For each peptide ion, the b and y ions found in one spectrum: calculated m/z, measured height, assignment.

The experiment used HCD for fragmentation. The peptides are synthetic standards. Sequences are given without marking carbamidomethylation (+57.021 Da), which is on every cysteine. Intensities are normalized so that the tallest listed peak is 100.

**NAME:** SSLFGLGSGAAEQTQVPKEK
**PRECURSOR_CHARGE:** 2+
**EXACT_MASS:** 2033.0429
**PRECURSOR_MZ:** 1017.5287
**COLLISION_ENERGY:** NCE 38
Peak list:
147.113 <4> y1;
175.071 <4> b2;
276.155 <17> y2;
288.155 <9> b3;
404.250 <8> y3;
435.224 <1> b4;
492.245 <4> b5;
501.303 <100> y4;
600.372 <12> y5;
605.329 <1> b6;
728.430 <3> y6;
829.478 <8> y7;
957.536 <4> y8;
1086.579 <5> y9;
1157.616 <5> y10;
1228.653 <2> y11;
1285.675 <7> y12;
1372.707 <4> y13;
1429.728 <8> y14;
1542.812 <1> y15;
1599.834 <3> y16

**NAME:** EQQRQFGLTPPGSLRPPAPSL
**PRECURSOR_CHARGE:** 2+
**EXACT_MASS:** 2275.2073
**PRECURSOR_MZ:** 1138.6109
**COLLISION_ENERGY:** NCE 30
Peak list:
316.187 <24> y3;
484.277 <5> y5;
542.268 <29> b4;
581.329 <100> y6;
670.327 <7> b5;
737.430 <5> y7;
817.395 <5> b6;
848.450 <40> b15 2+;
850.515 <4> y8;
874.417 <4> b7;
937.547 <6> y9;
946.031 <5> y18 2+;
981.021 <10> b18 2+;
987.501 <12> b8;
994.568 <4> y10;
1010.060 <3> y19 2+;
1073.064 <15> b20 2+;
1074.090 <59> y20 2+;
1088.548 <45> b9;
1091.621 <16> y11;
1188.674 <98> y12;
1339.675 <4> b12;
1402.805 <7> y14;
1459.827 <13> y15;
1606.895 <11> y16;
1734.954 <10> y17

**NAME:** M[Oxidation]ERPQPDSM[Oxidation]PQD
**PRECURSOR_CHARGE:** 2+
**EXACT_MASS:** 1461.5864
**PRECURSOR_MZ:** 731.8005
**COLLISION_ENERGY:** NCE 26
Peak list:
262.103 <4> y2;
277.085 <1> b2;
359.156 <95> y3;
433.186 <8> b3;
435.692 <1> b7 2+;
479.208 <3> b8 2+;
506.192 <4> y4;
530.239 <1> b4;
552.726 <8> b9 2+;
593.224 <1> y5;
601.252 <2> b10 2+;
658.298 <23> b5;
665.282 <10> b11 2+;
755.350 <1> b6;
805.303 <12> y7;
870.377 <8> b7;
957.409 <8> b8;
1030.415 <4> y9;
1104.445 <100> b9;
1186.516 <1> y10

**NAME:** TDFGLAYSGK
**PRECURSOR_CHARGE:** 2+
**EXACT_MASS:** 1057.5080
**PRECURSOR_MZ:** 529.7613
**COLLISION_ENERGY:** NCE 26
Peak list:
147.113 <21> y1;
204.134 <9> y2;
217.082 <96> b2;
291.166 <18> y3;
364.150 <12> b3;
421.172 <11> b4;
421.724 <29> y8 2+;
454.230 <24> y4;
479.237 <3> y9 2+;
525.267 <59> y5;
534.256 <11> b5;
638.351 <24> y6;
695.372 <82> y7;
842.441 <100> y8;
957.468 <12> y9

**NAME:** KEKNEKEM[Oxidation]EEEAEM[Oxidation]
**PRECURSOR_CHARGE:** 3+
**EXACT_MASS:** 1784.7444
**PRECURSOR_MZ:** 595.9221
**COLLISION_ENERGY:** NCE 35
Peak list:
166.053 <100> y1;
258.145 <3> b2;
295.096 <7> y2;
366.133 <2> y3;
379.214 <1> b6 2+;
386.240 <3> b3;
443.735 <1> b7 2+;
500.283 <1> b4;
517.253 <1> b8 2+;
581.774 <3> b9 2+;
629.325 <4> b5;
646.295 <9> b10 2+;
710.817 <20> b11 2+;
746.335 <32> b12 2+;
810.857 <27> b13 2+;
886.463 <2> b7;
1033.498 <1> b8

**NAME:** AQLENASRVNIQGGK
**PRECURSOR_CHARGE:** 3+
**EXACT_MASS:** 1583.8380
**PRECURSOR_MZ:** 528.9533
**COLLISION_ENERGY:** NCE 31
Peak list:
147.113 <9> y1;
200.103 <28> b2;
204.134 <6> y2;
261.156 <13> y3;
313.187 <2> b3;
389.214 <2> y4;
479.775 <3> y9 2+;
515.294 <6> y10 2+;
572.315 <24> y11 2+;
636.836 <40> y12 2+;
693.378 <100> y13 2+;
1143.623 <2> y11

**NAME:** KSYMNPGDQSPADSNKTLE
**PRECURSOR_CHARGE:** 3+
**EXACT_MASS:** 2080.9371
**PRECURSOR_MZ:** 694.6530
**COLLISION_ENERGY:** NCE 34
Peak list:
148.060 <100> y1;
216.134 <12> b2;
261.145 <27> y2;
361.171 <6> b6 2+;
379.198 <6> b3;
447.195 <5> b8 2+;
487.743 <38> y9 2+;
490.287 <17> y4;
510.238 <29> b4;
531.259 <10> y10 2+;
554.740 <5> b10 2+;
595.288 <7> y11 2+;
604.330 <10> y5;
624.281 <38> b5;
691.362 <16> y6;
721.334 <7> b6;
778.355 <12> b7;
806.389 <18> y7;
877.426 <18> y8;
893.382 <25> b8;
911.407 <7> b17 2+;
974.479 <33> y9;
1021.441 <13> b9;
1108.473 <11> b10

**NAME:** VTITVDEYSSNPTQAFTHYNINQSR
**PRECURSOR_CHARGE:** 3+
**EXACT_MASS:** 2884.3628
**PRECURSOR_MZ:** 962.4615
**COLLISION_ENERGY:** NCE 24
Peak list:
175.119 <1> y1;
201.123 <14> b2;
262.151 <1> y2;
314.207 <4> b3;
390.210 <1> y3;
415.255 <17> b4;
504.252 <4> y4;
514.324 <6> b5;
516.255 <1> y8 2+;
566.778 <1> y9 2+;
617.337 <2> y5;
629.350 <6> b6;
640.313 <2> y10 2+;
675.831 <4> y11 2+;
731.379 <4> y6;
739.860 <2> y12 2+;
758.393 <3> b7;
790.384 <2> y13 2+;
838.911 <34> y14 2+;
894.443 <5> y7;
895.932 <18> y15 2+;
921.456 <3> b8;
939.448 <26> y16 2+;
982.964 <53> y17 2+;
1008.488 <1> b9;
1031.502 <5> y8;
1064.496 <47> y18 2+;
1129.017 <23> y19 2+;
1132.549 <5> y9;
1186.531 <100> y20 2+;
1191.566 <2> b21 2+;
1236.065 <30> y21 2+;
1279.618 <4> y10;
1286.589 <45> y22 2+;
1343.131 <10> y23 2+;
1350.655 <3> y11;
1393.654 <2> y24 2+;
1478.714 <1> y12;
1676.814 <3> y14

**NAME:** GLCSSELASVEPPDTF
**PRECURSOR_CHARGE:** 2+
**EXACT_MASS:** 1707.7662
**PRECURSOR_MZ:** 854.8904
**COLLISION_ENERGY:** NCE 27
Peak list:
166.086 <1> y1;
267.134 <4> y2;
331.143 <2> b3;
479.214 <8> y4;
576.266 <100> y5;
634.250 <1> b6;
705.309 <11> y6;
747.334 <4> b7;
818.371 <9> b8;
891.409 <7> y8;
1004.472 <4> b10;
1133.514 <5> b11

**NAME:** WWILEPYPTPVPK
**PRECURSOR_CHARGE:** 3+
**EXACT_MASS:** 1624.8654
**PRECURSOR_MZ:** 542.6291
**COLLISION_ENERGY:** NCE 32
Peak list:
147.113 <20> y1;
220.647 <2> y4 2+;
244.166 <100> y2;
319.697 <7> y6 2+;
343.234 <2> y3;
373.166 <69> b2;
440.287 <16> y4;
449.755 <4> y8 2+;
486.250 <41> b3;
541.334 <3> y5;
599.334 <18> b4;
638.387 <21> y6;
728.377 <41> b5;
801.451 <2> y7;
825.429 <11> b6;
898.503 <3> y8

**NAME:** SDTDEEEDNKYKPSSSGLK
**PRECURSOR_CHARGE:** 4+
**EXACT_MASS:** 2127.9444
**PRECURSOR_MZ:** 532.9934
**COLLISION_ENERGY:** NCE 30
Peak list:
147.113 <30> y1;
159.113 <10> y3 2+;
203.066 <62> b2;
304.114 <4> b3;
338.187 <27> y7 2+;
403.559 <14> y11 3+;
527.930 <12> y14 3+;
570.944 <25> y15 3+;
578.314 <26> y6;
604.835 <15> y11 2+;
609.286 <52> y16 3+;
642.969 <100> y17 3+;
662.349 <8> y12 2+;
675.367 <52> y7;
681.311 <23> y18 3+;
726.870 <18> y13 2+;
791.391 <32> y14 2+;
855.913 <29> y15 2+;
913.426 <17> y16 2+